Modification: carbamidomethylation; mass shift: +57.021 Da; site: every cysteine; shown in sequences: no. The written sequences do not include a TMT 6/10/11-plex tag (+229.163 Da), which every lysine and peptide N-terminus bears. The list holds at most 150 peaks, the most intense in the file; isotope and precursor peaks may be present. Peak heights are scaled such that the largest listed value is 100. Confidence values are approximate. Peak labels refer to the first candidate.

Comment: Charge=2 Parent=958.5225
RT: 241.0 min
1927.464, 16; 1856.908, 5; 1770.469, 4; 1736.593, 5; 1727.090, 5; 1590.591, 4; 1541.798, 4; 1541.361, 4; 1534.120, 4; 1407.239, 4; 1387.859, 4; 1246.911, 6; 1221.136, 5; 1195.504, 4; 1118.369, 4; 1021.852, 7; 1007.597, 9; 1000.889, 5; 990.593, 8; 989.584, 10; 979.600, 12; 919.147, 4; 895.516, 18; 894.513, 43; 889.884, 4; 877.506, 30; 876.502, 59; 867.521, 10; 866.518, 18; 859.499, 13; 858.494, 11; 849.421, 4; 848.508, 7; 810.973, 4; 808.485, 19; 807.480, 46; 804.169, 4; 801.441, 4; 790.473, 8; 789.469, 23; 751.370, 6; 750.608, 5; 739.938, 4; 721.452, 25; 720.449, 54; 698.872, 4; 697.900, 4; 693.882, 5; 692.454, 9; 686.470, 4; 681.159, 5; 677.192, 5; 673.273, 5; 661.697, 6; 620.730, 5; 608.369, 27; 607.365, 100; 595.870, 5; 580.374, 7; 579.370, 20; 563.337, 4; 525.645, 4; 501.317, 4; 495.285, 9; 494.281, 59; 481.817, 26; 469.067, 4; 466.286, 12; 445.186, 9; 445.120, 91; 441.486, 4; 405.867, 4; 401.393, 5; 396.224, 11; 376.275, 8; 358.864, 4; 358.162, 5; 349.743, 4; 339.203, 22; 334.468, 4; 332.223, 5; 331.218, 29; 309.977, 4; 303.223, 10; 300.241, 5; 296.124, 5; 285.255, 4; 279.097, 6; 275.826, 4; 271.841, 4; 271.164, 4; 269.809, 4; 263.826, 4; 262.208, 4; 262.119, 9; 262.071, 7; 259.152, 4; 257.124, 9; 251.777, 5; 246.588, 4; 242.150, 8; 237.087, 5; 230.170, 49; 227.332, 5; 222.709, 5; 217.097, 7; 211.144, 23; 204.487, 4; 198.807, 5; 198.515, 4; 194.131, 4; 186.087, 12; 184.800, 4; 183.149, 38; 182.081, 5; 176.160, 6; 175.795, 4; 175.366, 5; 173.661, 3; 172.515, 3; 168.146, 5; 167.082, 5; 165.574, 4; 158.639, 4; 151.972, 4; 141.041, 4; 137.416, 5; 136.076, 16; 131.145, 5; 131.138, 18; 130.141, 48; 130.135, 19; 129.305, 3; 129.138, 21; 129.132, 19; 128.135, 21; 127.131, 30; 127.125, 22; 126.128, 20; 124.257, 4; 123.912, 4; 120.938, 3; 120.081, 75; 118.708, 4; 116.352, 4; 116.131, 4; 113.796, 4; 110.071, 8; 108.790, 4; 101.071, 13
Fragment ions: {"182.08": "y1 +Y", "296.12": "y2 +N", "331.22": "b1 +T", "494.28": "b2 +Y", "607.37": "b3 +L", "720.45": "b4 +I", "807.48": "b5 +S", "894.51": "b6 +S", "1007.60": "b7 +I", "279.10": "y2-NH3", "789.47": "b5-H2O", "876.50": "b6-H2O", "989.58": "b7-H2O", "303.22": "a1", "466.29": "a2", "579.37": "a3", "692.45": "a4", "866.52": "a6", "979.60": "a7", "183.15": "int. IP-CO", "186.09": "int. QG", "211.14": "int. IP", "242.15": "int. LQ", "257.12": "int. QGA", "262.12": "int. FN", "339.20": "int. PLQ", "396.22": "int. PLQG", "101.07": "immonium Q", "120.08": "immonium F", "136.08": "immonium Y", "230.17": "tag ion", "126.13": "tag reporter", "127.13": "tag reporter", "127.13": "tag reporter", "128.14": "tag reporter", "129.13": "tag reporter", "129.14": "tag reporter", "130.14": "tag reporter", "130.14": "tag reporter", "131.14": "tag reporter", "131.15": "tag reporter", "332.22": "b1 iso1", "495.29": "b2 iso1", "580.37": "a3 iso1", "608.37": "b3 iso1", "721.45": "b4 iso1", "790.47": "b5-H2O iso1", "808.49": "b5 iso1", "867.52": "a6 iso1", "877.51": "b6-H2O iso1", "895.52": "b6 iso1", "990.59": "b7-H2O iso1"}
Top hit: TYLISSIPLQGAFNY
Confidence in the match: 99%
Modified residues: only the fixed ones
Molecular formula: C88[13C]4H139N18[15N]O25
Calculated mass: 1915.0294 Da
Matched intensity: 67%
Backbone bonds with an ion: 9 of 14
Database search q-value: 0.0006
From protein: Prolactin-inducible protein (PIP, P12273)
Protein positions: 70-84
Measured neutral mass: 1915.030 Da
Specificity: one end was not made by the enzyme
Order not fixed by the main ion series: P8-F13

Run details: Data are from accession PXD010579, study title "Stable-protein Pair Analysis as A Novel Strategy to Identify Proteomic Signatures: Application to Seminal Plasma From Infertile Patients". Derived from Homo sapiens. Sample details: material: seminal plasma. The peptides come from proteins digested with trypsin. Fragment spectra were generated by HCD and measured on LTQ Orbitrap Velos.